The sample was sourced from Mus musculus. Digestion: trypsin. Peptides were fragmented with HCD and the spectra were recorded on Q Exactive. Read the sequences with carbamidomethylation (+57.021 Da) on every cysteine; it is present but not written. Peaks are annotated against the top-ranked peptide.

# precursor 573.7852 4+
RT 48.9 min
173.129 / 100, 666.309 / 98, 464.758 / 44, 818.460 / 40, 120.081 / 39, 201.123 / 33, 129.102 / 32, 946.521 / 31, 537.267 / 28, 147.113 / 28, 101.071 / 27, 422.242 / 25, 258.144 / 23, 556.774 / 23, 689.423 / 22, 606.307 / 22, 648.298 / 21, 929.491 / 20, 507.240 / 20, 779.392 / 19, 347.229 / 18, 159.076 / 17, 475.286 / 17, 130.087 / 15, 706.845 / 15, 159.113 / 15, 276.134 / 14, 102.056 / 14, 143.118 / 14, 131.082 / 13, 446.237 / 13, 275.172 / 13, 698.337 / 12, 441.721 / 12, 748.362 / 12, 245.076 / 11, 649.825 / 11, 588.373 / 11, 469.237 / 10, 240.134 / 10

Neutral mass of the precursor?
2291.112 Da. Working: subtract the proton mass 1.00728 from the m/z, then multiply by 4.

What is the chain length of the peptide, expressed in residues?
The peptide has 20 residues.

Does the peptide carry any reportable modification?
No, there is none to report.

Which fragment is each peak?
147.113 = y1+, 275.172 = y2+, 422.242 = y3+, 537.267 = y4+, 666.309 = y5+, 779.392 = y6+, 159.076 = b2+, 441.721 = b8++, 507.240 = b9++, 556.774 = b10++, 606.307 = b11++, 649.825 = b12++, 706.845 = b13++, 129.102 = y1-H2O+, 130.087 = y1-NH3+, 258.144 = y2-NH3+, 648.298 = y5-H2O+, 698.337 = b13-NH3++, 748.362 = b14-H2O++, 131.082 = a2+, 245.076 = ED internal, 276.134 = FQ internal, 101.071 = Q immonium, 102.056 = E immonium, 120.081 = F immonium

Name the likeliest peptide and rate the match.
ASEDLKTHMVVSNTLEDFQK
Assignment confidence: almost certain

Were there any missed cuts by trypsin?
Yes, 1; the enzyme did not cut after K6.